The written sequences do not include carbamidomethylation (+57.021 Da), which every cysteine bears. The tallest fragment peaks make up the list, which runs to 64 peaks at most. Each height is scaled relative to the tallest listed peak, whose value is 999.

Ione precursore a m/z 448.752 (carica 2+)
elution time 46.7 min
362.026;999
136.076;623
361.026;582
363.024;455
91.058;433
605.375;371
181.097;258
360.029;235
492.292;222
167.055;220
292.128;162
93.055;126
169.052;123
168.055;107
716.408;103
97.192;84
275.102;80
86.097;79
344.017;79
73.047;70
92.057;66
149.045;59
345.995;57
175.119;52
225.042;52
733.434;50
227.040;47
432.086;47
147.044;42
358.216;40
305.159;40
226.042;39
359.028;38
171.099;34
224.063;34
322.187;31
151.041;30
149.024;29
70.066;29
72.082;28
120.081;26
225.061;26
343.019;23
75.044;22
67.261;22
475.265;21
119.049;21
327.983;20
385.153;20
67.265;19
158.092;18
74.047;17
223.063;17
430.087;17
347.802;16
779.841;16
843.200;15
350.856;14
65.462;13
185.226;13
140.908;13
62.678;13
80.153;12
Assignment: YQIGLFR (confidence 99%)
Modifications: none | Share of listed intensity explained: 28% | From protein: Ovalbumin (SERPINB14, P01012) | Species: Gallus gallus | Neutral mass: 895.489 Da
Peaks accounted for:
175.119	y1
322.187	y2
492.292	y4
605.375	y5
733.434	y6
292.128	b2
158.092	y1-NH3
305.159	y2-NH3
475.265	y4-NH3
716.408	y6-NH3
275.102	b2-NH3
86.097	imm L/I
120.081	imm F
136.076	imm Y

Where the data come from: The sample was obtained from Loxodonta africana. Protein digestion was performed with trypsin. Precursors were fragmented using HCD; instrument: Q Exactive Plus.